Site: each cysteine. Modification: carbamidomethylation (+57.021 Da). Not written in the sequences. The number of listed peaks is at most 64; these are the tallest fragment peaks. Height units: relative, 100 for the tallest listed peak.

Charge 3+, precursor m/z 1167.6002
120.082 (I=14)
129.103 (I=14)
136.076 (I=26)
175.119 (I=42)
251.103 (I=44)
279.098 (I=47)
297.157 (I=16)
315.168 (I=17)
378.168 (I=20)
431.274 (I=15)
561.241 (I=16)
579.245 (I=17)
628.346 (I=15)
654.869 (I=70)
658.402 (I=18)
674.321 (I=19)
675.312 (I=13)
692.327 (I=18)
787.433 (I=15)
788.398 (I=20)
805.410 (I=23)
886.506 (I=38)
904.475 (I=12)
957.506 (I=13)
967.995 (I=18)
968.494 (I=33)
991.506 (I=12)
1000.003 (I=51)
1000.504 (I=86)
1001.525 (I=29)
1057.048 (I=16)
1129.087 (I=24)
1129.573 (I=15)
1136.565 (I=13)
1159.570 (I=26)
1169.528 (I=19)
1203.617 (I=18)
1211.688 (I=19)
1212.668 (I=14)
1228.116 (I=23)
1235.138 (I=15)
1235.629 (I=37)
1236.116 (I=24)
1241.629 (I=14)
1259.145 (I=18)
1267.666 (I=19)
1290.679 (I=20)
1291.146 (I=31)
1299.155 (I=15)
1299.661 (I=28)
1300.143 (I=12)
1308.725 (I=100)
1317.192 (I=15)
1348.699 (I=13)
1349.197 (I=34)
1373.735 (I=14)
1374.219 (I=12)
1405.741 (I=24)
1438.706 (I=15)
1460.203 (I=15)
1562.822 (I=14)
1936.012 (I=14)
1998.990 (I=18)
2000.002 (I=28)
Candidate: DYVNSLLVQGGVGSLPGTSNSM(+15.99)PPLDVENIQKR (confidence 0.99)
Mods: oxidation on M22; Molecular formula: C150H246N42O52S; Theoretical neutral mass: 3499.7617 Da; Bonds covered: 16 of 32; From protein: Lamina-associated polypeptide 2, isoform alpha (TMPO, P42166); Position in protein: 379-411; Precursor neutral mass: 3499.779 Da
Matched peaks: 136.076 is Imm-Y, 175.119 is y1+, 251.103 is a2+, 279.098 is b2+, 297.157 is internal NSL-H2O, 315.168 is internal NSL, 378.168 is b3+, 431.274 is y3+, 561.241 is b5-H2O+, 579.245 is b5+, 654.869 is y11++, 658.402 is y5+, 674.321 is b6-H2O+, 675.312 is b6-NH3+, 692.327 is b6+, 787.433 is y6+, 788.398 is b7-NH3+, 805.410 is b7+, 886.506 is y7+, 904.475 is b8+, 991.506 is y18-NH3++, 1000.003 is y18++, 1000.504 is y18++ 13C, 1001.525 is y8+, 1129.573 is b11-NH3+, 1211.688 is y10+, 1235.138 is y24++, 1235.629 is y24++ 13C, 1299.155 is y25++, 1299.661 is y25++ 13C, 1308.725 is y11+, 1348.699 is y26++, 1349.197 is y26++ 13C, 1998.990 is y18+, 2000.002 is y18+ 13C

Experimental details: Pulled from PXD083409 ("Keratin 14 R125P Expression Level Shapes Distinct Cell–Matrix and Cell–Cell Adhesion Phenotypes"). The sample was sourced from Homo sapiens. The protease here was trypsin. Measured on Q Exactive HF.